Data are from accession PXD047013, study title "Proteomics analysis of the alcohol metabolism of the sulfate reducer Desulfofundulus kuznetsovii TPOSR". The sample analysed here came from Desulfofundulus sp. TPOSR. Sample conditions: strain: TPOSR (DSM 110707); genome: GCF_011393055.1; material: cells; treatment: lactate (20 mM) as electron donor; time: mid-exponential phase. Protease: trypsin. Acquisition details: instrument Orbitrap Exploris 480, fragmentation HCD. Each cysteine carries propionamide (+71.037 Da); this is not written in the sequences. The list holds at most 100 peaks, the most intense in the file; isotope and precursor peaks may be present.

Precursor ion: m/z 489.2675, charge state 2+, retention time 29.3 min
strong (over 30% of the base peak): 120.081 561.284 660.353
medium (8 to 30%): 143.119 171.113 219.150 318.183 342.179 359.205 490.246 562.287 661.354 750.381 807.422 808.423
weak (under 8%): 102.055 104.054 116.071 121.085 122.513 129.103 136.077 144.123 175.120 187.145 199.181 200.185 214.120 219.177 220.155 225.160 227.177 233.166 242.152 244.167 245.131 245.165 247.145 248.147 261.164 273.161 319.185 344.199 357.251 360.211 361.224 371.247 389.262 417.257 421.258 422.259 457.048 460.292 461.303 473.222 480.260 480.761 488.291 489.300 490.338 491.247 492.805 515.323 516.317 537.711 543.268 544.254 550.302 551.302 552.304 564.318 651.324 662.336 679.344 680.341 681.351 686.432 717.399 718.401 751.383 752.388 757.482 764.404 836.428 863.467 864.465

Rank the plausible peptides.
GLFVAMPSR, confident

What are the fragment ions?
* 175.120 = y_1
* 359.205 = y_3
* 561.284 = y_5
* 660.353 = y_6
* 807.422 = y_7
* 171.113 = b_2
* 318.183 = b_3
* 342.179 = y_3-NH3
* 473.222 = y_4-NH3
* 543.268 = y_5-H2O
* 544.254 = y_5-NH3
* 143.119 = a_2
* 480.260 = prec-H2O^2
* 219.150 = FV-CO internal
* 247.145 = FV internal
* 104.054 = imm(M)
* 120.081 = imm(F)
* 121.085 = imm(F)+i
* 144.123 = a_2+i
* 220.155 = FV-CO internal+i
* 248.147 = FV internal+i
* 319.185 = b_3+i
* 360.211 = y_3+i
* 480.761 = prec-H2O^2+i
* 562.287 = y_5+i
* 661.354 = y_6+i
* 808.423 = y_7+i
Another precursor seems to contribute: KLVSSLGVEEFVR/3 at m/z 488.28, with y_3 421.258, b_5 515.323, y_4 550.302, y_5 679.344